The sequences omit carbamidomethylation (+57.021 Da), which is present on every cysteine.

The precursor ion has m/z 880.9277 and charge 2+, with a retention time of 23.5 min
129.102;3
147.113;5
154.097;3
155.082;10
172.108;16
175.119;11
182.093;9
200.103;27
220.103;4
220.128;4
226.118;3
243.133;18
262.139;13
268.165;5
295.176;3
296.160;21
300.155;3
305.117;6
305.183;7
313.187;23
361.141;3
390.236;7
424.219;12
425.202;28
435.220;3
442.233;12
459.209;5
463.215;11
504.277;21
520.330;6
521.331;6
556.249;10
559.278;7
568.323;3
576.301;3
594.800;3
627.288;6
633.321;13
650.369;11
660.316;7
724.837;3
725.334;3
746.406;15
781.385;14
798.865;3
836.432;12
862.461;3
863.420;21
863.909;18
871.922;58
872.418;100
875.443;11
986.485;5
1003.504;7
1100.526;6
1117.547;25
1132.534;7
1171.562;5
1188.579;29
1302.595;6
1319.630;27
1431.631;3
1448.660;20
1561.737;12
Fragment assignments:
ion	m/z
y1-H2O	129.102
y1	147.113
a2	172.108
b2-H2O	182.093
b2	200.103
int LE	243.133
y2	262.139
b3-H2O	295.176
b3-NH3	296.160
b3	313.187
y3	390.236
b4-H2O	424.219
b4-NH3	425.202
b4	442.233
y4	504.277
b5-NH3	556.249
y9++	559.278
y10++	594.800
b6-NH3	627.288
y5	633.321
y11++	660.316
y12++	724.837
y12++ iso1	725.334
y6	746.406
y13++	781.385
b14-H2O++	798.865
p-H2O++	871.922
p-NH3++	872.418
y7	875.443
y8-NH3	986.485
y8	1003.504
y9-NH3	1100.526
y9	1117.547
y10-NH3	1171.562
y10	1188.579
y11-NH3	1302.595
y11	1319.630
y12-NH3	1431.631
y12	1448.660
y13	1561.737
Best candidate: QALEMANQELENKDK - firm
Molecular formula: C72H121N21O28S
Theoretical neutral mass: 1759.8411 Da
Mass error: -0.1 ppm
Cleavages seen: 13 of 14
Protein match: Tropomyosin (PSYICH_LOCUS13360, A0A9P0GJV2)
Neutral mass: 1759.841 Da
Stretches of unproven order: Q1-A2

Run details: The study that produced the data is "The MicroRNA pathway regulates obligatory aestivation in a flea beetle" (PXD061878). Sample organism: Psylliodes chrysocephalus. Conditions of this sample: material: whole body, adult females (pool of 4). Digestion enzyme: trypsin. MS/MS on Q Exactive, fragmentation by HCD.